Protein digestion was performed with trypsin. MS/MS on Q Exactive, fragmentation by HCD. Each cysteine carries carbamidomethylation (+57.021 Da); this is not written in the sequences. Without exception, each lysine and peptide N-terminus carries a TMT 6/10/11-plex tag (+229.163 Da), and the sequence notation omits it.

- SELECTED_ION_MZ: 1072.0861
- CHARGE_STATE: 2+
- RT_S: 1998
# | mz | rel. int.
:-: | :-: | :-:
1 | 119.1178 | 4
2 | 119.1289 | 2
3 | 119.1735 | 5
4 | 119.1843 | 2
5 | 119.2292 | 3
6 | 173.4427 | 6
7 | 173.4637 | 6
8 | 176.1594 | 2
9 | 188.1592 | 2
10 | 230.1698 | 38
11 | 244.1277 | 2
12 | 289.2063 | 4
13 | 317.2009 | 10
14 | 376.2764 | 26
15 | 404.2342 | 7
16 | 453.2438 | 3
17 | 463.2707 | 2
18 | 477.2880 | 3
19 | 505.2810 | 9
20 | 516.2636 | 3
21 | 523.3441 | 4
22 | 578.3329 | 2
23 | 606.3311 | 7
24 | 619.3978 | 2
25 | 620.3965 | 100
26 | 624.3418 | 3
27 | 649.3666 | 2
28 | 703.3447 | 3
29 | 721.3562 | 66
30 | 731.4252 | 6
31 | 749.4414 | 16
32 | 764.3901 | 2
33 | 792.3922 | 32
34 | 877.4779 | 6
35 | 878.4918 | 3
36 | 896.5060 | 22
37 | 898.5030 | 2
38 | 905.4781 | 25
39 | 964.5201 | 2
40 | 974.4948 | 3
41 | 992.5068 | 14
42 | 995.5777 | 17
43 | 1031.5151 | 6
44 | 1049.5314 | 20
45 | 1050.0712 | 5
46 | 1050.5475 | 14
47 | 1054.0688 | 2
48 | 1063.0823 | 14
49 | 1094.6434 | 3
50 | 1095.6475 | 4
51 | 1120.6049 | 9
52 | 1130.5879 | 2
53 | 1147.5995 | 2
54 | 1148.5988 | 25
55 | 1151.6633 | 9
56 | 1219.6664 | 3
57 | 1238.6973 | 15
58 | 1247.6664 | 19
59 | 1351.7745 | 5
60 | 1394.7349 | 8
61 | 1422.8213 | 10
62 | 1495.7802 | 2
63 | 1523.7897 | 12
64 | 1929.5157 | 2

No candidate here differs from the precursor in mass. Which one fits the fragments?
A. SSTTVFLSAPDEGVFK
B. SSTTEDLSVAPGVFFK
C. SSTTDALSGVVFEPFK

SSTTDALSGVVFEPFK (C).

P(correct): 99%
Ion assignments:
  376.2764 y1
  523.3441 y2
  620.3965 y3
  749.4414 y4
  896.5060 y5
  995.5777 y6
  1094.6434 y7
  1151.6633 y8
  1238.6973 y9
  1351.7745 y10
  1422.8213 y11
  317.2009 b1
  404.2342 b2
  505.2810 b3
  606.3311 b4
  721.3562 b5
  792.3922 b6
  905.4781 b7
  992.5068 b8
  1049.5314 b9
  1148.5988 b10
  1247.6664 b11
  1394.7349 b12
  1523.7897 b13
  731.4252 y4-H2O
  878.4918 y5-H2O
  703.3447 b5-H2O
  974.4948 b8-H2O
  1031.5151 b9-H2O
  1130.5879 b10-H2O
  289.2063 a1
  477.2880 a3
  578.3329 a4
  877.4779 a7
  964.5201 a8
  1120.6049 a10
  1219.6664 a11
  1495.7802 a13
  1063.0823 p-H2O++
  244.1277 internal SGV
  230.1698 tag ion
  1095.6475 y7 isotope